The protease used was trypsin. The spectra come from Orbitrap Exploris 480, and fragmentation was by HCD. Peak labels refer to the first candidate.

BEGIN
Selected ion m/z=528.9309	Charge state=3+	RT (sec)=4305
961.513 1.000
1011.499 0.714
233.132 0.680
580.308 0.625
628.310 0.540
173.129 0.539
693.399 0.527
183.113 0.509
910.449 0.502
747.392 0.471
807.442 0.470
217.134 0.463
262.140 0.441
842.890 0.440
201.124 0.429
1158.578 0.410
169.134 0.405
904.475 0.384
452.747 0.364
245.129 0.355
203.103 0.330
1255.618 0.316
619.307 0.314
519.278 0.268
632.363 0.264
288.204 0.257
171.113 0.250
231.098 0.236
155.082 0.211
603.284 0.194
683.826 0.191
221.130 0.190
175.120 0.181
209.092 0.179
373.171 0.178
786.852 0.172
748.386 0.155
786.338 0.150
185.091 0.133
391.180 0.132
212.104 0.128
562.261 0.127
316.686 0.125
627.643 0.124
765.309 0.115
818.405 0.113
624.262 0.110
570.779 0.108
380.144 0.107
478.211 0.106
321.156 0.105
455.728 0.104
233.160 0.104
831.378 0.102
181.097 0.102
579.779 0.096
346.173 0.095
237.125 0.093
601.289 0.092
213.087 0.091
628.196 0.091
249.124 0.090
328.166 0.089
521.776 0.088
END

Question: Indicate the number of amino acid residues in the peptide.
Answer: The peptide is 13 residues long.

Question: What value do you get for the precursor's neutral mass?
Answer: 1583.771 Da, the result of (m/z minus 1.00728) times 3.

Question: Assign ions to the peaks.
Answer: 262.140 (y2 +DK), 391.180 (y3 +E), 519.278 (y4 +K), 632.363 (y5 +L), 316.686 (y5²⁺), 747.392 (y6 +D), 910.449 (y7 +Y), 455.728 (y7²⁺), 1011.499 (y8 +T), 1158.578 (y9 +F), 579.779 (y9²⁺), 1255.618 (y10 +P), 628.310 (y10²⁺), 201.124 (b2 +VT), 373.171 (y3-H2O), 570.779 (y9-H2O²⁺), 619.307 (y10-H2O²⁺), 683.826 (y11-H2O²⁺), 183.113 (b2-H2O), 173.129 (a2), 380.144 (TYD internal), 624.262 (PFTYD internal)

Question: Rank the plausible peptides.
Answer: VTEPFTYDLKEDK
Est. probability: 99%
Alternatives: none close

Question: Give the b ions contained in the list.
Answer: b2.